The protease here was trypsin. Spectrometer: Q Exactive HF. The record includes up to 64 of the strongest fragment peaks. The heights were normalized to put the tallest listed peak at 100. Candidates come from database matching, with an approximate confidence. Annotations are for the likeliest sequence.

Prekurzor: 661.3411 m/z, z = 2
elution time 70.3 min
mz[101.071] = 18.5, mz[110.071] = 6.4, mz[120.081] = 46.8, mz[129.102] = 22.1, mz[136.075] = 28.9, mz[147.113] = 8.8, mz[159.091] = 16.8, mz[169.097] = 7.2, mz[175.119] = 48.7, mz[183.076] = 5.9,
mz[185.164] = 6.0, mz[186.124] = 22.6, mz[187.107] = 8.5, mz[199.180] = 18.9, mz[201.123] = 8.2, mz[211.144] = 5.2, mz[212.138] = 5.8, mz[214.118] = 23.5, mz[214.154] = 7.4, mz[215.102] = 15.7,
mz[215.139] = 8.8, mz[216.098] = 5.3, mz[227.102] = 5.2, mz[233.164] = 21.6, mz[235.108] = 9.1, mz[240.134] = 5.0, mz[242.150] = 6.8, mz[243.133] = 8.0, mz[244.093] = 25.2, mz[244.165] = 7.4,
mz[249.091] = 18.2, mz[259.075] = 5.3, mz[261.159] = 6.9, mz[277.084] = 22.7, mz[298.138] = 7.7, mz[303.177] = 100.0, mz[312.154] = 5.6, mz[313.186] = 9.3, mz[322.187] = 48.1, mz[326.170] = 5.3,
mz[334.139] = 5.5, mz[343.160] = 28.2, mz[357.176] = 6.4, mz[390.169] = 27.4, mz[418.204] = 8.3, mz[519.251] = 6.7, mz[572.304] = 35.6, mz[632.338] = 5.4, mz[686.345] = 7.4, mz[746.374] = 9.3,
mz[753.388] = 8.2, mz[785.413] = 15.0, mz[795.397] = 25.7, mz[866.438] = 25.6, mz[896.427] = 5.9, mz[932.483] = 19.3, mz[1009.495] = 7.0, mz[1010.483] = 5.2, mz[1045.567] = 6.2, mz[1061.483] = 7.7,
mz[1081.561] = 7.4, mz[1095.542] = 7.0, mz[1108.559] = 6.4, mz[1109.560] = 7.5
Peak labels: 175.119 -> y1, 303.177 -> y2, 418.204 -> y3, 519.251 -> y4, 632.338 -> y5, 795.397 -> y6, 866.438 -> y7, 215.102 -> b2, 343.160 -> b3, 785.413 -> b7-H2O, 187.107 -> a2, 313.186 -> QLA internal, 357.176 -> DQL internal, 101.071 -> Q immonium, 136.075 -> Y immonium
Shortlist: {"VDQLAYLTN(deam)QR": 0.98}
PTMs: deamidation on N9; Elemental formula: C57H92N16O20; Monoisotopic mass: 1320.6674 Da; Mass error: +0.2 ppm; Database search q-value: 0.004; Order not fixed by the main ion series: V1-D2